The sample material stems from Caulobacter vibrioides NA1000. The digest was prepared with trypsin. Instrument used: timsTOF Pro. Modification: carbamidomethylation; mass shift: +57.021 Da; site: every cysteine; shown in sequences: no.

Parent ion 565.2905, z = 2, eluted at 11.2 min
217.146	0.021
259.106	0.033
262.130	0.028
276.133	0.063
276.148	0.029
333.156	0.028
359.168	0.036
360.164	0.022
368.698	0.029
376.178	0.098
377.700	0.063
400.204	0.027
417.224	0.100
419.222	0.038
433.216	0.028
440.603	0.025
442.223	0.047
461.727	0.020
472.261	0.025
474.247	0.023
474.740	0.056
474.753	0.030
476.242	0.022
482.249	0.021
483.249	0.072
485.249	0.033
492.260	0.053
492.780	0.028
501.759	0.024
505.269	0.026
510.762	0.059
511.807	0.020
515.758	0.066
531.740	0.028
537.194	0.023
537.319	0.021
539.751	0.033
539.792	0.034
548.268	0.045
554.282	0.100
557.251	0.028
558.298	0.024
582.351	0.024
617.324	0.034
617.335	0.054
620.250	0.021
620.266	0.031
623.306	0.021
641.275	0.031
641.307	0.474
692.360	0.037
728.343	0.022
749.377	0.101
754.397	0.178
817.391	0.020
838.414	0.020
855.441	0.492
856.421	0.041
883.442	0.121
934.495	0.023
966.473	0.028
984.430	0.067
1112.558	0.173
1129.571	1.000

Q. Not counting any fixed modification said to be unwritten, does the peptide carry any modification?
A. No, there is none to report.

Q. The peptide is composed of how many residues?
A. Length: 9 residues.

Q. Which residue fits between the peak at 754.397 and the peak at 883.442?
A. The match is glutamate (E): gap 129.045, residue mass 129.043.

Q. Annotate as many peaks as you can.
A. 617.335 y5, 754.397 y6 +H, 377.700 y6++, 883.442 y7 +E, 442.223 y7++, 515.758 y8++ +F, 641.307 b5, 728.343 b6 +S, 368.698 y6-H2O++, 433.216 y7-H2O++, 1129.571 precursor

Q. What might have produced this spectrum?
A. VFEHQSQVR
ID confidence: 0.99

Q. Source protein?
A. GIY-YIG endonuclease domain protein (CCNA_00744, A0A0H3C5G0), residues 28 to 36.

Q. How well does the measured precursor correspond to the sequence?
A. Calculated m/z: 565.2911; error: -1.0 ppm.